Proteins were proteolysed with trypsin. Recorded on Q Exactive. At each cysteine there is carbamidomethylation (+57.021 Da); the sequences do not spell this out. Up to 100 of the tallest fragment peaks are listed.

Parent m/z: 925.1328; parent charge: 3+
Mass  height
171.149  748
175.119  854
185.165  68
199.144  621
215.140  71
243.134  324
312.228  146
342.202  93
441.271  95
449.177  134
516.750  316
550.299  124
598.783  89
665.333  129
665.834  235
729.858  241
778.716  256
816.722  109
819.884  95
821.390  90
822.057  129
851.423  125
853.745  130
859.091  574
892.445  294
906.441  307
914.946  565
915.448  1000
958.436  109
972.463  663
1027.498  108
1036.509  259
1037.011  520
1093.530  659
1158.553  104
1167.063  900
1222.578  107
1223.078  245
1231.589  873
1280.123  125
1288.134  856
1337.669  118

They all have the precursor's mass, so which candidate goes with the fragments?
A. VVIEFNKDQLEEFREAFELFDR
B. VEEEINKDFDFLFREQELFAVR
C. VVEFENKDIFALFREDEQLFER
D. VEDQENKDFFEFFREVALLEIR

Option A.

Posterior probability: 99%
Ion assignments: 175.119 is y1 | 550.299 is y4 | 665.333 is y10++ | 729.858 is y11++ | 914.946 is y14++ | 972.463 is y15++ | 1036.509 is y16++ | 1093.530 is y17++ | 1167.063 is y18++ | 1231.589 is y19++ | 821.390 is y19+++ | 1288.134 is y20++ | 859.091 is y20+++ | 1337.669 is y21++ | 199.144 is b2 | 312.228 is b3 | 441.271 is b4 | 906.441 is y14-NH3++ | 1027.498 is y16-H2O++ | 1158.553 is y18-NH3++ | 1222.578 is y19-H2O++ | 1223.078 is y19-NH3++ | 171.149 is a2 | 215.140 is int IE-CO | 243.134 is int IE | 342.202 is int VIE | 915.448 is y14++ iso1 | 1037.011 is y16++ iso1